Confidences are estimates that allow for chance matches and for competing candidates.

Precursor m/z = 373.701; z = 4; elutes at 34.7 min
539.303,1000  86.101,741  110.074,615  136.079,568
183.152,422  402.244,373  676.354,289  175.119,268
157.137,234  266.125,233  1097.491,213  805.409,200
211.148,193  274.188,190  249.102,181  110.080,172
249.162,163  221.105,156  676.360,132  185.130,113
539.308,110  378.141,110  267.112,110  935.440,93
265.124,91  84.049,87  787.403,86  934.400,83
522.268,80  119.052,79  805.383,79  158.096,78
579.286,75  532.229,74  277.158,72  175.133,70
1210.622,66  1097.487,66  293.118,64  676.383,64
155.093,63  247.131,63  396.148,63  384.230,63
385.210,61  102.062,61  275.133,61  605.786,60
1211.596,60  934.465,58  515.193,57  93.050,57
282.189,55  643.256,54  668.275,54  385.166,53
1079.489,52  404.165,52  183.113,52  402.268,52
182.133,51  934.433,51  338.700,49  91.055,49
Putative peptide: IAPLYEEHHQVR
Match probability: 0.50
Alternative assignments: IAPIYEEHHQVR [0.50]
These differ only by I and L, which have the same mass.
Observed mass: 1490.775 Da
Assigned peaks (top candidate):
Imm-H	110.074
a2	157.137
y1	175.119
b2	185.130
y2	274.188
y3	402.244
internal EHH	404.165
y4-NH3	522.268
internal EHHQ	532.229
y4	539.303
y5	676.360
y6-H2O	787.403
y6	805.409
y7	934.465
y8-H2O	1079.489
y8	1097.491

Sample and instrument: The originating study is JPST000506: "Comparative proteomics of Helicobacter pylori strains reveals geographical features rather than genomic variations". Sample conditions: organism: Helicobacter pylori. Protein cleavage by trypsin.